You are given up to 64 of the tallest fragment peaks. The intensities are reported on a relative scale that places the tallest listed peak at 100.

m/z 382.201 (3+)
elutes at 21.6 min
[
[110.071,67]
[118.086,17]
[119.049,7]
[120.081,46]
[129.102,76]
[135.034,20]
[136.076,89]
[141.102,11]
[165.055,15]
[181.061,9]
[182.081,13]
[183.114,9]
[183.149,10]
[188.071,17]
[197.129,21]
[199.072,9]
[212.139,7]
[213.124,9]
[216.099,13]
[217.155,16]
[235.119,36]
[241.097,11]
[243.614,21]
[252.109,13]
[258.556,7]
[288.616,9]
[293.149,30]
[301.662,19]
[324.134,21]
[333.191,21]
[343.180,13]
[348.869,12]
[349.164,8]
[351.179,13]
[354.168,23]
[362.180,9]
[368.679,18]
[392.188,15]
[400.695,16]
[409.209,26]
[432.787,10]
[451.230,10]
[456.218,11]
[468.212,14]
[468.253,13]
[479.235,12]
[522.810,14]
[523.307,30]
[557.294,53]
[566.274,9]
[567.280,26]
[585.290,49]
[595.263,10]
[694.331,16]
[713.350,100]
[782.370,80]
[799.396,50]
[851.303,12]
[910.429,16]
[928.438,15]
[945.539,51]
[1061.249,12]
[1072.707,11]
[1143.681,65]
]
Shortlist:
- HPHNVQSQVV (0.99)
Share of listed intensity explained: 41% | Cleavages seen: 7 of 9 | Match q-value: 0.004 | From protein: Death domain-containing protein CRADD (CRADD, P78560) | Position in protein: 152-161 | Precursor neutral mass: 1143.581 Da
Identified fragments:
- immonium H, 110.07
- y1, 118.09
- y2, 217.16
- b2, 235.12
- b4²⁺, 243.61
- b5²⁺, 293.15
- internal-PHN, 349.16
- internal-HNV, 351.18
- b3-H2O, 354.17
- b7²⁺, 400.70
- b4-H2O, 468.21
- internal-HNVQ, 479.24
- a5, 557.29
- b5-H2O, 567.28
- b5, 585.29
- b6, 713.35
- b7-H2O, 782.37
- b8-H2O, 910.43
- b8, 928.44

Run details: The sample under study is from Homo sapiens. The sample: material: primary tumor tissue (colon); clinical group: colorectal adenocarcinoma; extract: HLA class I peptides (W6/32 immunoprecipitation). The peptides were not produced by a protease digestion step. Instrument: Orbitrap Ascend.